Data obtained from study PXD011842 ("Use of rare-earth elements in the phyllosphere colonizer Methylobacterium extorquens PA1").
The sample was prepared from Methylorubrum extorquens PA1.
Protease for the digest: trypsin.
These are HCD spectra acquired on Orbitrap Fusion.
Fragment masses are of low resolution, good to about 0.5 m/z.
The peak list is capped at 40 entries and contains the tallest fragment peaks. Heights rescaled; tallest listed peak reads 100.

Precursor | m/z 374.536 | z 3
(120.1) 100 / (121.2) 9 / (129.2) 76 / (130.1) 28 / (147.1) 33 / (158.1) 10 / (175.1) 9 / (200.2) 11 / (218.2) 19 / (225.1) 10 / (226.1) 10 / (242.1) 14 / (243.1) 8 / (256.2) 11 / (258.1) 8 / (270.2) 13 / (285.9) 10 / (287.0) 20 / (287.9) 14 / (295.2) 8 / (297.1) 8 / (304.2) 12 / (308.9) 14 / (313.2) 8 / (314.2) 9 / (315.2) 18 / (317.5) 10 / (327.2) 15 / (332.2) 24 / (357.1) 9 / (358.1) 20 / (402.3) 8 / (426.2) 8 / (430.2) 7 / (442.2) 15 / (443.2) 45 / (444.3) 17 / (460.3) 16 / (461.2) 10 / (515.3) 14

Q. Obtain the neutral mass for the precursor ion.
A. That works out to 1120.586 Da: (m/z − 1.00728) × 3.

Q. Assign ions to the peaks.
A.
y1 147.1
y2 218.2
y3 332.2
y4 460.3
y5++ 304.2
b2 242.1
b3 313.2
b5 515.3
b5++ 258.1
y1-H2O 129.2
y3-H2O 314.2
y3-NH3 315.2
y4-H2O 442.2
y4-NH3 443.2
b3-H2O 295.2
imm F 120.1
y4-NH3 isotope 444.3

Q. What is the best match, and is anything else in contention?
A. LKASDFQNAK, 99%

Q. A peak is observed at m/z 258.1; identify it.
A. m/z 258.1 represents b5++, namely the first 5 residues (LKASD), charge 2+.

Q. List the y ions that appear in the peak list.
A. y1, y2, y3, y4 and y5.